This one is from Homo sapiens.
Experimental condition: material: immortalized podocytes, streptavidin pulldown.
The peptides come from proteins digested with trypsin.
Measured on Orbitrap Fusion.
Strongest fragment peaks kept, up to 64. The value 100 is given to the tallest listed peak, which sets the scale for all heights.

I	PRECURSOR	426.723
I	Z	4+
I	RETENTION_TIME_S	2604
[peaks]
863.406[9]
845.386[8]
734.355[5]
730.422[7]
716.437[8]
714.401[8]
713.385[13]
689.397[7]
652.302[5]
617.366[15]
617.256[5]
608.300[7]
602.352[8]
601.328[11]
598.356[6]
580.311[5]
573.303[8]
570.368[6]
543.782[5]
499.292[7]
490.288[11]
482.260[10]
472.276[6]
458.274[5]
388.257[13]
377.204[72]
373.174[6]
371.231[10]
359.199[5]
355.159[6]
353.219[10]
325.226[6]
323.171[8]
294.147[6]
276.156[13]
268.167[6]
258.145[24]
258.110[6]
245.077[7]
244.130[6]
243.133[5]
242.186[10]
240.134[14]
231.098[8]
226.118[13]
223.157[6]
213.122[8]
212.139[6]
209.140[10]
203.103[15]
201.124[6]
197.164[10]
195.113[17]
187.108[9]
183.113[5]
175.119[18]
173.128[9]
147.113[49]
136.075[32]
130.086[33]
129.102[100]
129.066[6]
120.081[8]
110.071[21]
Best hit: KIEQVDKEDEITEK
Certainty: secure, 99%
PTMs: none | Elemental formula: C72H122N18O29 | Calculated mass: 1702.8625 Da | Explained intensity: 52% | Cleavages seen: 11 of 13 | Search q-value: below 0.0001 | Protein match: Nucleolar protein 58 (NOP58, Q9Y2X3) | Position in protein: 444-457 | Taxon: Homo sapiens | Precursor neutral mass: 1702.863 Da | Order taken from the database: K1-I2, D9-E10
Peaks accounted for: 129.10 y1-H2O | 130.09 y1-NH3 | 147.11 y1 | 242.19 b2 | 258.15 y2-H2O | 276.16 y2 | 353.22 b3-H2O | 355.16 internal DKE-H2O | 359.20 y3-H2O | 371.23 b3 | 373.17 internal DKE | 377.20 y3 | 472.28 y4-H2O | 482.26 b4-NH3 | 490.29 y4 | 499.29 b4 | 598.36 b5 | 601.33 y5-H2O | 713.39 b6 | 734.36 y6 | 845.39 y7-H2O | 863.41 y7